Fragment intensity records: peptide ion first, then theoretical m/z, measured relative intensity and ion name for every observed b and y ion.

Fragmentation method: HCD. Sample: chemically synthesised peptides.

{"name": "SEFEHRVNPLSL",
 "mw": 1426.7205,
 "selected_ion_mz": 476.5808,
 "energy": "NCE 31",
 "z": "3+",
 "mz": [132.102,217.082,219.134,364.150,393.680,443.214,500.236,548.762,605.304,630.252,648.820,786.353,885.421,999.464],
 "h": [25.00,11.00,25.00,3.00,2.00,3.00,100.00,41.99,10.00,2.00,7.00,2.00,2.00,17.00],
 "ion": ["y1","b2","y2","b3","b6²⁺","b7²⁺","b8²⁺","b9²⁺","b10²⁺","b5","b11²⁺","b6","b7","b8"]}

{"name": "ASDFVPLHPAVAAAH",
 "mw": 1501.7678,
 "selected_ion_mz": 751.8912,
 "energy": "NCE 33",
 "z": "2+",
 "mz": [156.077,159.076,227.114,274.103,298.151,318.677,369.188,387.206,421.172,443.748,468.257,492.275,520.240,539.294,541.809,617.293,636.346,730.377,773.405,867.436,886.489,983.542,1082.611,1134.594,1205.631,1276.668,1347.706],
 "h": [100.00,5.00,18.99,79.00,6.00,2.00,11.00,20.00,39.99,1.00,6.00,37.99,10.00,5.00,6.00,2.00,77.98,2.00,15.00,9.00,4.00,81.01,6.00,2.00,2.00,5.00,8.00],
 "ion": ["y1","b2","y2","b3","y3","y7²⁺","y4","y8²⁺","b4","y9²⁺","y5","y10²⁺","b5","y6","y11²⁺","b6","y7","b7","y8","b8","y9","y10","y11","b11","b12","b13","b14"]}

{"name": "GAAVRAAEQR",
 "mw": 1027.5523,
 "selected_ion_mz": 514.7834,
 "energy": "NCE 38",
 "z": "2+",
 "mz": [129.066,175.119,200.103,299.171,303.178,363.698,455.272,486.273,503.257,574.294,597.347,726.389,854.448],
 "h": [24.00,100.00,41.99,5.00,79.00,6.00,10.00,5.00,12.00,37.99,14.00,68.02,14.00],
 "ion": ["b2","y1","b3","b4","y2","b8²⁺","b5","y9²⁺","y4","y5","b7","b8","b9"]}

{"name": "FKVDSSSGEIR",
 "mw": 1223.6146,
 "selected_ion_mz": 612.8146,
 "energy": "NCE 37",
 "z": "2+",
 "mz": [175.119,276.171,288.203,375.239,474.267,490.266,539.280,561.299,648.331,735.363,850.390,949.458,1077.553],
 "h": [15.00,30.00,28.00,17.00,3.00,2.00,11.00,7.00,11.00,60.99,74.02,100.00,1.00],
 "ion": ["y1","b2","y2","b3","y4","b4","y10²⁺","y5","y6","y7","y8","y9","y10"]}

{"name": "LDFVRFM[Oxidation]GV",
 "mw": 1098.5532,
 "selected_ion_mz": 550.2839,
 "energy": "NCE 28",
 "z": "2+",
 "mz": [118.086,175.108,229.118,322.143,376.187,436.228,463.234,469.212,475.255,491.744,625.313,631.356,724.381,778.425,871.449,925.460,982.482,986.476],
 "h": [4.00,17.00,54.00,7.00,16.00,18.01,3.00,5.00,2.00,3.00,46.00,14.00,45.00,8.00,100.00,18.01,7.00,68.02],
 "ion": ["y1","y2","b2","y3","b3","y7²⁺","b7²⁺","y4","b4","b8²⁺","y5","b5","y6","b6","y7","b7","b8","y8"]}